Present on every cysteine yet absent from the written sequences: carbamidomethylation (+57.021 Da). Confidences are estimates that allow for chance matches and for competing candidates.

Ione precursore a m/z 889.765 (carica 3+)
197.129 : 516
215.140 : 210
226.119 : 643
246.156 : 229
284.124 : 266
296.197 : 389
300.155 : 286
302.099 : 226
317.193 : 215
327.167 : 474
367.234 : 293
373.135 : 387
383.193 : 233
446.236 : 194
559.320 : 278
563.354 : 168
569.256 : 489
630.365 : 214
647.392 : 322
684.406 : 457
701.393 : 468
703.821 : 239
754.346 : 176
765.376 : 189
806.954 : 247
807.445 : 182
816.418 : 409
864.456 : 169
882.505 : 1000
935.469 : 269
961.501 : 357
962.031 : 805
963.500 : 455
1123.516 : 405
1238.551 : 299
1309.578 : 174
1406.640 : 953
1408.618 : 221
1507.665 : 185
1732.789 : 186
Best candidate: N[Deamidated]GEAPVPVVAPQTPADCFDAALEAAR
Chance of being right: 0.90
Modified residues: deamidation on N1
Explained intensity: 69%
Bonds covered: 19 of 25
Order taken from the database: N1-E3, P5-V6, P7-V8, P11-Q12, A25-R26
Peak annotations:
197.129 : 516 = internal PV
215.140 : 210 = unassigned
226.119 : 643 = internal PQ
246.156 : 229 = y2
284.124 : 266 = internal PAD
296.197 : 389 = internal VPV
300.155 : 286 = unassigned
302.099 : 226 = b3
317.193 : 215 = y3
327.167 : 474 = internal PQT
367.234 : 293 = internal PVVA
373.135 : 387 = b4
383.193 : 233 = unassigned
446.236 : 194 = y4
559.320 : 278 = y5
563.354 : 168 = internal PVPVVA
569.256 : 489 = b6
630.365 : 214 = y6
647.392 : 322 = unassigned
684.406 : 457 = unassigned
701.393 : 468 = y7
703.821 : 239 = y13++
754.346 : 176 = y14++
765.376 : 189 = b8
806.954 : 247 = unassigned
807.445 : 182 = unassigned
816.418 : 409 = y8
864.456 : 169 = b9
882.505 : 1000 = unassigned
935.469 : 269 = b10
961.501 : 357 = unassigned
962.031 : 805 = unassigned
963.500 : 455 = y9
1123.516 : 405 = y10
1238.551 : 299 = y11
1309.578 : 174 = y12
1406.640 : 953 = y13
1408.618 : 221 = unassigned
1507.665 : 185 = y14
1732.789 : 186 = y16

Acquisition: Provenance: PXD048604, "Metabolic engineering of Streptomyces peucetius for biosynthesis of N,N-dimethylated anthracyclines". The analysed material came from Streptomyces peucetius subsp. caesius. Peptides were produced with trypsin as the protease. Instrument: Q Exactive HF (fragmentation by HCD).